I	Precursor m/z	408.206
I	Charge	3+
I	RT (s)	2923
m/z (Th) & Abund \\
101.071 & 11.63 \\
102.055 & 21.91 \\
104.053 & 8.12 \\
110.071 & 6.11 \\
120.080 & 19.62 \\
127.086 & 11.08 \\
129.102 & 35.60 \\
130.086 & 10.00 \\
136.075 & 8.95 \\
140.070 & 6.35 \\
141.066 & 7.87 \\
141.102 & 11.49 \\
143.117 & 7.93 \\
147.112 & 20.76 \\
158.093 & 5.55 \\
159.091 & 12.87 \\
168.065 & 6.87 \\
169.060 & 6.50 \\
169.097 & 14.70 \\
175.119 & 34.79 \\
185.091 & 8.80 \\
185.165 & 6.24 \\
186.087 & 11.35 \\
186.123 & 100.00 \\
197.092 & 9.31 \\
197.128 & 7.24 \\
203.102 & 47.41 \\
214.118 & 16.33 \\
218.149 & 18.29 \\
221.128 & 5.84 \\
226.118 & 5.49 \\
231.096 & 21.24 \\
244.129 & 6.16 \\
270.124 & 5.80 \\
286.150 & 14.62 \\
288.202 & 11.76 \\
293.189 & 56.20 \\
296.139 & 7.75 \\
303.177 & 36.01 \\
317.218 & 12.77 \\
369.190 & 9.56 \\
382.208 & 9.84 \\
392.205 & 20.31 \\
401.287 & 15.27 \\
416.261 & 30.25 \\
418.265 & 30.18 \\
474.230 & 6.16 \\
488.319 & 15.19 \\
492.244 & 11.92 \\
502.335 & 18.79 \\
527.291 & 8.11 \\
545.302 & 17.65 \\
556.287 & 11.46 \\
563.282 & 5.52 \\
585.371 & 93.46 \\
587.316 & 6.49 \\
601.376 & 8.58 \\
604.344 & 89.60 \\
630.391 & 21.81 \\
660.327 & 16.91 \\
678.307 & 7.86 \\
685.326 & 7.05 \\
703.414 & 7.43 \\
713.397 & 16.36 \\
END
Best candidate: DKTFADELQR, 99%
Modified residues: none | Formula: C52H83N15O19 | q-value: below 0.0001
Peak identities:
mz,ion
101.071,Q immonium
102.055,E immonium
120.080,F immonium
158.093,y1-NH3
175.119,y1
226.118,b2-H2O
244.129,b2
286.150,y2-NH3
303.177,y2
416.261,y3
474.230,b4-H2O
492.244,b4
527.291,y4-H2O
545.302,y4
563.282,b5
660.327,y5
678.307,b6

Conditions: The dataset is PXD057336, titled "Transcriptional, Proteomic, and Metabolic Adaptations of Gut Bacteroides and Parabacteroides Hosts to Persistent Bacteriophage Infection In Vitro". Digestion protease: trypsin. Fragment spectra were generated by HCD and measured on Orbitrap Exploris 480.